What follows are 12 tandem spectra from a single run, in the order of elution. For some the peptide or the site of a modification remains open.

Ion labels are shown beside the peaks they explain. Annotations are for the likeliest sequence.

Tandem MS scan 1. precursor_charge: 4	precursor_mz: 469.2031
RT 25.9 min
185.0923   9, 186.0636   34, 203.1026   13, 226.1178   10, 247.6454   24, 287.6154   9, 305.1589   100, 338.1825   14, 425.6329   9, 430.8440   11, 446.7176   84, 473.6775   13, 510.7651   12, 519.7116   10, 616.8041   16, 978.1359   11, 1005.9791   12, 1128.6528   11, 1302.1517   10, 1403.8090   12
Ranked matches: no peptide assigned
Observed mass: 1872.783 Da

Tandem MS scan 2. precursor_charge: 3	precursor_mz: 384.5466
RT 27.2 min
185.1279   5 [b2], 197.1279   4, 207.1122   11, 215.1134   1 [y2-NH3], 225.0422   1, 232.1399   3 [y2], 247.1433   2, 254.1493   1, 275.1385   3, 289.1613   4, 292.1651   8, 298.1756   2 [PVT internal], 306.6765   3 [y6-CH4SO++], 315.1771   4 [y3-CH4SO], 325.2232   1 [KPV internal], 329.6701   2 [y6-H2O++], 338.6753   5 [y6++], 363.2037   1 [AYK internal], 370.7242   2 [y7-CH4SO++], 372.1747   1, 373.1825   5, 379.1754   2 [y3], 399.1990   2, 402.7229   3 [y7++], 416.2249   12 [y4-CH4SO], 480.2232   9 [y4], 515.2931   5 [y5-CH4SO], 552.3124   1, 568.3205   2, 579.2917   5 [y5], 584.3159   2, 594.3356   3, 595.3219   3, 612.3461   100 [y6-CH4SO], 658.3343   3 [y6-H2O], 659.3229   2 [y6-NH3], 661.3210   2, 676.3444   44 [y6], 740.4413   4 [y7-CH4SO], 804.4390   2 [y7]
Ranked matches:
- LAYKPVTM(ox)GR (prob. 99%)
Molecular formula: C51H86N14O14S
Monoisotopic mass: 1150.6169 Da
Observed mass: 1150.618 Da
Stretches of unproven order: L1-A2, G9-R10

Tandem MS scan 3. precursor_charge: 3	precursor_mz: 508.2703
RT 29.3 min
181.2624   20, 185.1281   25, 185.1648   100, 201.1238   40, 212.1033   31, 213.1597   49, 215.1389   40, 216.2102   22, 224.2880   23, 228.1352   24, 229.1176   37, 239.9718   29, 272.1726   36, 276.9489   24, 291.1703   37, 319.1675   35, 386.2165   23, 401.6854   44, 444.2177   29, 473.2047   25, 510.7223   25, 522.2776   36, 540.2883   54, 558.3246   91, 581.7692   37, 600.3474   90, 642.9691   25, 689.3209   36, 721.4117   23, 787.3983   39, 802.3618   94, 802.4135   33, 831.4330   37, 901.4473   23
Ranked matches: no peptide assigned
Observed mass: 1521.789 Da

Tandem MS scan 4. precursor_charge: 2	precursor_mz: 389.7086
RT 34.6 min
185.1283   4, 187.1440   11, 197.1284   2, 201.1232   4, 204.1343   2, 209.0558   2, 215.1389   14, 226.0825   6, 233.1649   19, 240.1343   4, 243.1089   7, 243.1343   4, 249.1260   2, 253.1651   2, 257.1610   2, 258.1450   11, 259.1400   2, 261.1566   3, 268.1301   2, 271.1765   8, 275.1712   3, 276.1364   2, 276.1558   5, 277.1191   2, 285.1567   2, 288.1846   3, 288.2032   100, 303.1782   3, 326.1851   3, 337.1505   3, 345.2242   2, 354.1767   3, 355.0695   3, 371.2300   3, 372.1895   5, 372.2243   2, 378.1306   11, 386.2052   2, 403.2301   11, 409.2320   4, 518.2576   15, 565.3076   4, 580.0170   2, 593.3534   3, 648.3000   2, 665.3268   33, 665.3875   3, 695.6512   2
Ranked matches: no confident match
Observed mass: 777.403 Da

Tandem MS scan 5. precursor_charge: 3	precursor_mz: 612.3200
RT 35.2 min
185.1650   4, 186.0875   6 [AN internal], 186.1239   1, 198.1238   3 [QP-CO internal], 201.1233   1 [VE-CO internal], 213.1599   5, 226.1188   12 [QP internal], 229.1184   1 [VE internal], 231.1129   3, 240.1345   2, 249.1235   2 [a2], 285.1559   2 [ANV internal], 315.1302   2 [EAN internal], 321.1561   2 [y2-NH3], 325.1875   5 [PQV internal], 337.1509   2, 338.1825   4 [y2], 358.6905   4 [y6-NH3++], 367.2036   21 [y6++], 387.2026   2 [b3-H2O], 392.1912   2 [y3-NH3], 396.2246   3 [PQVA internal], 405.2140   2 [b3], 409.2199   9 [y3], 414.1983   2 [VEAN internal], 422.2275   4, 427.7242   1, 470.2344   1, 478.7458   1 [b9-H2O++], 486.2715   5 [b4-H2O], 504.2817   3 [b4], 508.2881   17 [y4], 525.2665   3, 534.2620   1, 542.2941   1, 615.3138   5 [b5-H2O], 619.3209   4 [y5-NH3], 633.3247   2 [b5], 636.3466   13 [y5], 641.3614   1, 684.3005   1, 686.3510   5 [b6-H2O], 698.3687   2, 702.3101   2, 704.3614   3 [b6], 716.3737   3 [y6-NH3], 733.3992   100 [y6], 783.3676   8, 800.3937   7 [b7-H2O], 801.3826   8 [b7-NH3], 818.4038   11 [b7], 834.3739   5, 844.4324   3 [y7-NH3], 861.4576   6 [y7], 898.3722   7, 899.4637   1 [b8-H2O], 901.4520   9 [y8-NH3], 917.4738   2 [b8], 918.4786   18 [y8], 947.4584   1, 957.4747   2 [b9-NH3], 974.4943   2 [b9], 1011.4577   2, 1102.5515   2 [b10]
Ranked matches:
- EFKVEANVGQPQVAYR (prob. 99%)
Molecular formula: C82H127N23O25
Monoisotopic mass: 1833.9373 Da
Observed mass: 1833.938 Da
Stretches of unproven order: E1-K3, Y15-R16

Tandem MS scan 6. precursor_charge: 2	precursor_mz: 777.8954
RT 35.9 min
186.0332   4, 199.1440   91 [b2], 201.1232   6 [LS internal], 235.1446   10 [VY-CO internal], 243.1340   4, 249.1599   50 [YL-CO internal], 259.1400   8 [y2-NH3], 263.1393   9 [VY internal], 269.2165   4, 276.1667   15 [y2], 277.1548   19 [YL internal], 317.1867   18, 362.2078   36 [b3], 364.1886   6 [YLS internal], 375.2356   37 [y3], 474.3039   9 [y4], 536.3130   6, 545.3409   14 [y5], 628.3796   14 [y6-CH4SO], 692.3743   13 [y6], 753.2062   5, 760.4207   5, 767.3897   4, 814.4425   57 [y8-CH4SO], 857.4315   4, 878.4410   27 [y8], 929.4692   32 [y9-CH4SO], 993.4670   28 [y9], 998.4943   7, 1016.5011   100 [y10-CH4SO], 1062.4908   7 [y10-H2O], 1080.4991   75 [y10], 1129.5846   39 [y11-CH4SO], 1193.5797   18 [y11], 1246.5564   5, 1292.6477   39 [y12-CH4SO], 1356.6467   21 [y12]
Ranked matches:
- VVYLSDGEM(ox)AVVTR (prob. 99%)
Molecular formula: C67H111N17O23S
Monoisotopic mass: 1553.7759 Da
Observed mass: 1553.776 Da
Stretches of unproven order: G7-E8, T13-R14

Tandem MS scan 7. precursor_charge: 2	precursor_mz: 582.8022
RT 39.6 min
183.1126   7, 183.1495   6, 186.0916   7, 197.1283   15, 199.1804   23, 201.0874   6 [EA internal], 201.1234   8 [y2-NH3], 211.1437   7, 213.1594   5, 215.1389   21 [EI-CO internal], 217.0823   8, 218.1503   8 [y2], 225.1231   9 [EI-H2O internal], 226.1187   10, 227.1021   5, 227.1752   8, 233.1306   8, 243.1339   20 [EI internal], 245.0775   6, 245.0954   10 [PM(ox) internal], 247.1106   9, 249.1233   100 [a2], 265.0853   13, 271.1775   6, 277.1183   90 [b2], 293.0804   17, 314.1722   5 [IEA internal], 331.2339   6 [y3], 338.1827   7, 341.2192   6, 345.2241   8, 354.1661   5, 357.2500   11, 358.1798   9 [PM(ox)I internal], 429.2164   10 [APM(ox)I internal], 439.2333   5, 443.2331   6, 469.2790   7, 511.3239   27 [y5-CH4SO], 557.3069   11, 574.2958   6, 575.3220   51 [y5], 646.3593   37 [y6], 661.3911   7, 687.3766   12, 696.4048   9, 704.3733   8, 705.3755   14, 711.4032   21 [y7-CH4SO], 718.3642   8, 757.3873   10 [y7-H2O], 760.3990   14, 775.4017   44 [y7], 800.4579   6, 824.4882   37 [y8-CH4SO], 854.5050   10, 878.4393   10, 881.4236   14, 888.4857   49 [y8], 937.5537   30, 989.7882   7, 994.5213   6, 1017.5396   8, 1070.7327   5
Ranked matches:
- FEIEAPM(ox)IAK (prob. 99%)
Molecular formula: C53H85N11O16S
Monoisotopic mass: 1163.5896 Da
Observed mass: 1163.590 Da
Stretches of unproven order: F1-E2, P6-M7, A9-K10

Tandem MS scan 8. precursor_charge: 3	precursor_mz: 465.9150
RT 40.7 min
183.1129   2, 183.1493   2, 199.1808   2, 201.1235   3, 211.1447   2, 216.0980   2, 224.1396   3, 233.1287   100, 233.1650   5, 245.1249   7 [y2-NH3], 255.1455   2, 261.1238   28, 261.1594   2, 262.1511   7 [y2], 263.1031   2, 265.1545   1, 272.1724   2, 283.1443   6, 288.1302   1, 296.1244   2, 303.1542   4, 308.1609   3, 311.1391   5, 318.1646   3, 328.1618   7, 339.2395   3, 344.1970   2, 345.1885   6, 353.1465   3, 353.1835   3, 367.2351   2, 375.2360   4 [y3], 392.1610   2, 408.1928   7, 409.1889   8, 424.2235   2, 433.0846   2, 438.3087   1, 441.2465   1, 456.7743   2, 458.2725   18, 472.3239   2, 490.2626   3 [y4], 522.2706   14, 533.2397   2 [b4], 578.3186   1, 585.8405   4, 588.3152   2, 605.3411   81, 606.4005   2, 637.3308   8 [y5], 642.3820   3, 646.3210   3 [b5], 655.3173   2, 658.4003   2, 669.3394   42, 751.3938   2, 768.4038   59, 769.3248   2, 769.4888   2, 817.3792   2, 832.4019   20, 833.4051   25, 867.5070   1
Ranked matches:
- M(ox)KEQLIFDLSR (prob. 90%)
Molecular formula: C61H102N16O19S
Monoisotopic mass: 1394.7228 Da
Observed mass: 1394.723 Da
Stretches of unproven order: M1-Q4, S10-R11

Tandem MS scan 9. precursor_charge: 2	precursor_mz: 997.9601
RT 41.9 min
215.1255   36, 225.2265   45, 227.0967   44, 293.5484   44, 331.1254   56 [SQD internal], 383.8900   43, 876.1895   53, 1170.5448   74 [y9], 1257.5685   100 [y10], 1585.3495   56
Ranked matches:
- FFSQDISPEISYNEYR (prob. 60%)
Observed mass: 1993.906 Da

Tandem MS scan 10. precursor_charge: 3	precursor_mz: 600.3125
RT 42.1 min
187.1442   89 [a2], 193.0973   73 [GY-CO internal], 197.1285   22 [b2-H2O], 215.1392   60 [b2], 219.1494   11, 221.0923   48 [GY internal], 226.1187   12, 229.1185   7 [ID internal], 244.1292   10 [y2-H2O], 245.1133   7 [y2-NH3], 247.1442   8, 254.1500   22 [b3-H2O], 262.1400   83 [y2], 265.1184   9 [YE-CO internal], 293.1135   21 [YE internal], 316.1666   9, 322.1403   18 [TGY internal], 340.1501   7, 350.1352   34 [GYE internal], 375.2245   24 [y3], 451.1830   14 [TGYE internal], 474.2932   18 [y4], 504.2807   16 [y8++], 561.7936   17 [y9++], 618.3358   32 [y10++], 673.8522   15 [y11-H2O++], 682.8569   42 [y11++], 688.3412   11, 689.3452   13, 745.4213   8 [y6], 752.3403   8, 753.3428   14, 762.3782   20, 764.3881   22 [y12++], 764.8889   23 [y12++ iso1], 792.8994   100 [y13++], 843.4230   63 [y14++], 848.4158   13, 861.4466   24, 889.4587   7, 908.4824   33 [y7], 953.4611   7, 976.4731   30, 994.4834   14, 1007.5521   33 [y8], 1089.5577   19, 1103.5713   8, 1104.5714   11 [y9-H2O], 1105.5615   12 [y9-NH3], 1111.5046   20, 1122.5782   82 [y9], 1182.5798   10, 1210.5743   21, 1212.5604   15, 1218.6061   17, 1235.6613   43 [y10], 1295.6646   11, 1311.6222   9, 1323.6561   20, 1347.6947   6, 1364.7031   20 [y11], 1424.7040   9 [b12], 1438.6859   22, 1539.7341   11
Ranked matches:
- LTGYEIDVYRDVIDK (prob. 99%)
Molecular formula: C81H127N19O27
Monoisotopic mass: 1797.9149 Da
Observed mass: 1797.916 Da
Stretches of unproven order: R10-D11, D14-K15

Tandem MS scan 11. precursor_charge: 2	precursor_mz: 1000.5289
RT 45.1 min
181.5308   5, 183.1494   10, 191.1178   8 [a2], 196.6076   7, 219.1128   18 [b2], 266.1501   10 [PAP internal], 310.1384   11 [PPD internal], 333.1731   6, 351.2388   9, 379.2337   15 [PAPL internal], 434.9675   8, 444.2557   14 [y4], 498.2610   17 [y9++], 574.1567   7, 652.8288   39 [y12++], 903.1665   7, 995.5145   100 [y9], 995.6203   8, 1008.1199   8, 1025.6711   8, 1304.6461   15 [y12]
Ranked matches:
- AFVPAPLPPDPPLEDTPAR (prob. 60%)
Observed mass: 1999.043 Da

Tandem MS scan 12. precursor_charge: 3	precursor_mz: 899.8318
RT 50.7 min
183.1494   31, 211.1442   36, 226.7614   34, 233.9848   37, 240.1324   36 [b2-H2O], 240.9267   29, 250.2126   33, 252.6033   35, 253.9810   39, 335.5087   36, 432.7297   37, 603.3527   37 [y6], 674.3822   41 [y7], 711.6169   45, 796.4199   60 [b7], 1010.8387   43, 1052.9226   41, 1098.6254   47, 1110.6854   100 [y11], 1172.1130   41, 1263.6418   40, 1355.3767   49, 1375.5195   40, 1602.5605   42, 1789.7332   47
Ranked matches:
- KEQPDVVVGTGGYVSAPLLLAAQLSGK (prob. 60%)
Observed mass: 2696.474 Da

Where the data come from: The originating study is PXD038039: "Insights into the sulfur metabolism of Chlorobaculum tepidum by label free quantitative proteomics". The analysed material came from Chlorobaculum tepidum TLS. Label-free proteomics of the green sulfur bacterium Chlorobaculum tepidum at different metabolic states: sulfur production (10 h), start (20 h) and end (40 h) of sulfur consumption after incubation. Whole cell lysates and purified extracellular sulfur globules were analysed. Conditions of this sample: material: extracellular sulfur globules; time: 40 hours post incubation. Proteins were subjected to digestion with trypsin. Fragmentation: HCD.